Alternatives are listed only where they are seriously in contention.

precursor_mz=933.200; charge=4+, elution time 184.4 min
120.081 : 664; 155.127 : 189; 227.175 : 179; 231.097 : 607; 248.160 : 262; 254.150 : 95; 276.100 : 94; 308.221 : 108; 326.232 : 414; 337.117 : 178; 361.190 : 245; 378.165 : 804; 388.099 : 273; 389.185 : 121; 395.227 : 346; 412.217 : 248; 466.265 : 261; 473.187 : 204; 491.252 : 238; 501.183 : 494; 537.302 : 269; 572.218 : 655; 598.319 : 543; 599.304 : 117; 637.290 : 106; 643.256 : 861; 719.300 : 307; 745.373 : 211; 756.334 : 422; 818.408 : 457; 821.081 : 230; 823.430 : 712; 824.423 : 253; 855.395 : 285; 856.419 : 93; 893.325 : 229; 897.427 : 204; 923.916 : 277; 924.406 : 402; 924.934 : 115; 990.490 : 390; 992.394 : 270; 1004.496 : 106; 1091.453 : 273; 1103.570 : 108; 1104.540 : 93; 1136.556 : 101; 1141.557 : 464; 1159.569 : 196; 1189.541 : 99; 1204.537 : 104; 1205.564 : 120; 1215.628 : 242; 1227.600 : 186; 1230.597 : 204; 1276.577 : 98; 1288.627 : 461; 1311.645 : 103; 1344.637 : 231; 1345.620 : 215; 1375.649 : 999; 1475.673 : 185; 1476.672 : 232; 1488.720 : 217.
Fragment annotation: {"248.160": "y2", "395.227": "y3", "466.265": "y4", "537.302": "y5", "1141.557": "y10", "1288.627": "y11", "1375.649": "y12", "1488.720": "y13", "818.408": "y14^2", "823.430": "b7", "924.934": "y16-NH3^2", "378.165": "internal TEF", "491.252": "internal TEFL", "120.081": "immonium F"}
Likeliest peptide: FQKYAGKDGYNYTLSKTEFLSFM[Oxidation]NTELAAFTK
Conf.: fairly confident, 90%
Not ruled out: none
PTMs: oxidation on M23
Monoisotopic mass: 3728.8073 Da
Bonds covered: 10 of 31
Organism: Homo sapiens
Residues whose order the peaks leave open: F1-K7, D8-E18, M23-L27, T31-K32

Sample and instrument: Organism(s): Homo sapiens. The spectra were recorded with HCD fragmentation.